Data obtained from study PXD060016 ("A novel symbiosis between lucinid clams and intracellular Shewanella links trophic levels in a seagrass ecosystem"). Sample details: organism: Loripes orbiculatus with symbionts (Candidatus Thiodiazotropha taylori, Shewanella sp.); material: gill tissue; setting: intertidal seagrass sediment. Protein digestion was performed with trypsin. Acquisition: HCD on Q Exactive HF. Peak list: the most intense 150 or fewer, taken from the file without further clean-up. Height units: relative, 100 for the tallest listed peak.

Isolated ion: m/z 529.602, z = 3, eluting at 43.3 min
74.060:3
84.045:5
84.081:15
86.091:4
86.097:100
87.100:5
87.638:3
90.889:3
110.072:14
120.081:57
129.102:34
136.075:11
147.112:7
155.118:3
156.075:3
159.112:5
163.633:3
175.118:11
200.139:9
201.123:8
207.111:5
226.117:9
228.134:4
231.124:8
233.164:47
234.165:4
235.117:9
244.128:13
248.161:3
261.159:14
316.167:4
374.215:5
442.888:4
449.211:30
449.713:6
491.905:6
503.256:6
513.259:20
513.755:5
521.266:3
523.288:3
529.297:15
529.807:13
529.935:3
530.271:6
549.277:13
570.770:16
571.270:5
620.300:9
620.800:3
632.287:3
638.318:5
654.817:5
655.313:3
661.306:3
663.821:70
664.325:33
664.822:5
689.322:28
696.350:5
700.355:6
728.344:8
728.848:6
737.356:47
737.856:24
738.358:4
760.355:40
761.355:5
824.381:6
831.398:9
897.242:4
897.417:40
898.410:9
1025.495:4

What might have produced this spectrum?
IFSVDKHAGEEAQR
ID confidence: 99%

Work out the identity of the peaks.
| m/z | ion |
|---|---|
| 84.045 | imm. E-18 |
| 84.081 | imm. K-17 |
| 86.097 | imm. L/I |
| 87.100 | imm. L/I iso1 |
| 110.072 | imm. H |
| 120.081 | imm. F |
| 175.118 | y1 |
| 233.164 | a2 |
| 234.165 | a2 iso1 |
| 244.128 | int. DK |
| 261.159 | b2 |
| 374.215 | y3 |
| 449.211 | y8(2+) |
| 449.713 | y8(2+) iso1 |
| 491.905 | y13(3+) |
| 503.256 | y4 |
| 513.259 | y9(2+) |
| 570.770 | y10(2+) |
| 571.270 | y10(2+) iso1 |
| 620.300 | y11(2+) |
| 620.800 | y11(2+) iso1 |
| 654.817 | y12-18(2+) |
| 663.821 | y12(2+) |
| 664.325 | y12(2+) iso1 |
| 664.822 | y12(2+) iso2 |
| 689.322 | y6 |
| 728.344 | y13-18(2+) |
| 728.848 | y13-18(2+) iso1 |
| 737.356 | y13(2+) |
| 737.856 | y13(2+) iso1 |
| 738.358 | y13(2+) iso2 |
| 760.355 | y7 |
| 761.355 | y7 iso1 |
| 897.417 | y8 |